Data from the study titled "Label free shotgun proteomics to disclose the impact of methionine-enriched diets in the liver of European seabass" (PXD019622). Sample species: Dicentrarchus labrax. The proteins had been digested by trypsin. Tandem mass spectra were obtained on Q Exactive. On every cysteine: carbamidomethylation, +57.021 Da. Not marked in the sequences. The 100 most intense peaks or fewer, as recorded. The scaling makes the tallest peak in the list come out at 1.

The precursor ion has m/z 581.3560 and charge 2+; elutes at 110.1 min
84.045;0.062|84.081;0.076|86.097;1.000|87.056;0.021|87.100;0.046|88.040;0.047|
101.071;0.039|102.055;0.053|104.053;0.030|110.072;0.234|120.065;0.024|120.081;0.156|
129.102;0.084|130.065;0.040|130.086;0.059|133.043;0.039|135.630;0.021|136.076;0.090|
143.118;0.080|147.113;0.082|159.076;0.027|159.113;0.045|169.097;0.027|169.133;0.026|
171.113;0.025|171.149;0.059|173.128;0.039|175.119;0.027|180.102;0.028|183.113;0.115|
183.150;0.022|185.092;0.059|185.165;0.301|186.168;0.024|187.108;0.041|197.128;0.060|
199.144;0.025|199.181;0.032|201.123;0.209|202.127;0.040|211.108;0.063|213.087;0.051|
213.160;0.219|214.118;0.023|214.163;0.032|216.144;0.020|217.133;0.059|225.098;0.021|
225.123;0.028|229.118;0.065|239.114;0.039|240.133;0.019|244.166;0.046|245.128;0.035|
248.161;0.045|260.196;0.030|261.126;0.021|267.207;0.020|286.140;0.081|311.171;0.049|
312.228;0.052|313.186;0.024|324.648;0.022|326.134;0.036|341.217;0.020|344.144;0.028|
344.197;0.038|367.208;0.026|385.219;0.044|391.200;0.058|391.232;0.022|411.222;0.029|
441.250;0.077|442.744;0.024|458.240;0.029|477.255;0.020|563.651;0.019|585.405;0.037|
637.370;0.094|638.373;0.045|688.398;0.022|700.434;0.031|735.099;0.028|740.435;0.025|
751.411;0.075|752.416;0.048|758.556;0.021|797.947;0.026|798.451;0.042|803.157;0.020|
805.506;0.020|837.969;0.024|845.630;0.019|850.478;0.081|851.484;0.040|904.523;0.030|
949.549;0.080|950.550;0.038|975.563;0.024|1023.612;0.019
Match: VLVVNPVFFK (confidence 0.99)
Modified residues: none
Molecular formula: C59H92N12O12
Intensity explained: 48%
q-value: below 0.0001
Neutral mass: 1160.697 Da
Order not shown by the fragments: V1-L2, P6-V7
Identified fragments: 84.081: immonium K-17, 86.097: immonium L/I, 87.056: immonium N, 87.100: immonium L/I isotope, 120.081: immonium F, 129.102: y1-18, 130.086: y1-17, 147.113: y1, 185.165: a2, 186.168: a2 isotope, 213.160: b2, 214.163: b2 isotope, 311.171: int VNP, 312.228: b3, 313.186: int VVN, 344.197: int PVF, 441.250: y3, 458.240: int NPVF, 637.370: y5, 638.373: y5 isotope, 751.411: y6, 752.416: y6 isotope, 850.478: y7, 851.484: y7 isotope, 949.549: y8, 950.550: y8 isotope
Likely interfering peptide: VSAGFDIALLR, 2+, precursor 581.33. Ions: 175.119: y1, 187.108: b2, 585.405: y5, 700.434: y6, 904.523: y8, 975.563: y9